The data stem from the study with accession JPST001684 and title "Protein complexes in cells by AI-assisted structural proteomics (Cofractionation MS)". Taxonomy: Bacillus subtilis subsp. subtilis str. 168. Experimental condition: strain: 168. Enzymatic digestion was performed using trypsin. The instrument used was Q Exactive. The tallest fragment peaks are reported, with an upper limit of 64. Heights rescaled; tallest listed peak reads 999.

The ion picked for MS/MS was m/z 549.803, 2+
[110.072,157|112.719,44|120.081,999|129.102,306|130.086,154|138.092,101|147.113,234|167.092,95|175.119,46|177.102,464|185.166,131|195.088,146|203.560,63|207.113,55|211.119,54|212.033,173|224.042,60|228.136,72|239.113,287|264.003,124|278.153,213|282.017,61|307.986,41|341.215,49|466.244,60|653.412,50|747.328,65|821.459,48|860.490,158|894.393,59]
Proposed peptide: THNLILEMK, 99%
Calculated mass: 1097.5903 Da
Cleavages seen: 4 of 8
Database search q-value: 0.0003
Taxon: Bacillus subtilis
Precursor neutral mass: 1097.591 Da
Order not fixed by the main ion series: T1-H2, N3-L4, I5-E7
Peak identities: immonium H at 110.072, y_1-18 at 129.102, y_1-17 at 130.086, y_1 at 147.113, a_2 at 211.119, b_2 at 239.113, y_2 at 278.153, b_4 at 466.244, b_7 at 821.459, y_7 at 860.490